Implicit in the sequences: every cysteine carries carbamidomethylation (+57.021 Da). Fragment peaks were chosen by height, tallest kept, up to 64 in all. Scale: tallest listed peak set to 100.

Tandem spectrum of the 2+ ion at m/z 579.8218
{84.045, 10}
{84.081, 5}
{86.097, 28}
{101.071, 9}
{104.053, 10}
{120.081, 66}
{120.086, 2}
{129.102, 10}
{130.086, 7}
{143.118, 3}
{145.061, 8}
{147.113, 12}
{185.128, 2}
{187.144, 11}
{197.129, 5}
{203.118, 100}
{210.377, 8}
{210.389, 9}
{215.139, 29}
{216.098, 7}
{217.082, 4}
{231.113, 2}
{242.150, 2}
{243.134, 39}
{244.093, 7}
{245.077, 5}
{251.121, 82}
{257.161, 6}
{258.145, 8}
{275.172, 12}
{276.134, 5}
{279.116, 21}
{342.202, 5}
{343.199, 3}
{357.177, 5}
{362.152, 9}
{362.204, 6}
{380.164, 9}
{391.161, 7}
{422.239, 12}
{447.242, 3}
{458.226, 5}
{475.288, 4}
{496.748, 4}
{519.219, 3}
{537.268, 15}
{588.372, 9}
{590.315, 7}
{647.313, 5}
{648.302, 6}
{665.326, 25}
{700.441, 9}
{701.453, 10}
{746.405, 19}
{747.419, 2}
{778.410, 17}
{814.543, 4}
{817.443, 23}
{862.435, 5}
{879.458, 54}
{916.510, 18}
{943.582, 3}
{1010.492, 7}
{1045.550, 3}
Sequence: LEVAGVDLSGAK
Probability correct: 99%
Molecular formula: C50H87N13O18 | Cleavages seen: 9 of 11 | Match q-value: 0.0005 | Organism: Synechocystis sp. | Neutral mass: 1157.629 Da | Stretches of unproven order: G5-V6, G10-A11
Marked peaks: {"84.045": "E-H2O immonium", "84.081": "K-NH3 immonium", "86.097": "L/I immonium", "129.102": "y1-H2O", "130.086": "y1-NH3", "147.113": "y1", "215.139": "a2", "216.098": "internal SGA", "243.134": "b2", "257.161": "y3-H2O", "258.145": "y3-NH3", "275.172": "y3", "342.202": "b3", "357.177": "internal EVAG", "362.204": "y4", "475.288": "y5", "590.315": "y6", "746.405": "y8", "817.443": "y9", "916.510": "y10", "1045.550": "y11"}
Apparently also in the isolation window: FMTIQDFQK [z=2] - b2 279.116, b3 380.164, y3 422.239, y4 537.268, y5 665.326, y6 778.410, y7 879.458, y8 1010.492

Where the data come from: Material from Synechocystis sp. PCC 6803 substr. GT-I was analysed. Recorded for this sample: strain: PCC 6803 substrain GT-I; material: cells; medium: BG-11; setting: turbidostat photobioreactor, artificial day-night light regime, 7% CO2. The proteins were cleaved with trypsin. Acquisition details: instrument Q Exactive HF, fragmentation HCD.